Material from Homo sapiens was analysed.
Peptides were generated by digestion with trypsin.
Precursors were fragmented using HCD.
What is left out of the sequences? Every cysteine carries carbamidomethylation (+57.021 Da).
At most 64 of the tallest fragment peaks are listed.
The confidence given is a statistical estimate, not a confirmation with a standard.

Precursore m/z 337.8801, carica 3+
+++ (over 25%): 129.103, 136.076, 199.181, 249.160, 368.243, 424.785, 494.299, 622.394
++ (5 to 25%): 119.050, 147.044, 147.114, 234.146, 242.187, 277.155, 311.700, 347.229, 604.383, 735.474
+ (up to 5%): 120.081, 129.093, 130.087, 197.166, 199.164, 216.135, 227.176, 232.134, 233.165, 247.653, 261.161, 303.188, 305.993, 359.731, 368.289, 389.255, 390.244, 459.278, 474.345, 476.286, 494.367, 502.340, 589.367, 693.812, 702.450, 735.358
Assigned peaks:
147.114: y1
234.146: y2
347.229: y3
494.299: y4
247.653: y4^2
622.394: y5
311.700: y5^2
735.474: y6
368.243: y6^2
424.785: y7^2
277.155: b2
390.244: b3
129.103: y1-H2O
130.087: y1-NH3
216.135: y2-H2O
476.286: y4-H2O
604.383: y5-H2O
303.188: y5-NH3^2
359.731: y6-NH3^2
249.160: a2
199.181: LI-CO internal
227.176: LI internal
233.165: FL-CO internal
242.187: IK internal
261.161: FL internal
389.255: IKF internal
502.340: LIKF internal
120.081: Imm-F
136.076: Imm-Y
First choice: YLIKFLSK
P(correct): 0.99
PTMs: none | Molecular formula: C51H82N10O11 | Precursor error: +2.0 ppm | Share of listed intensity explained: 93% | Organism: Homo sapiens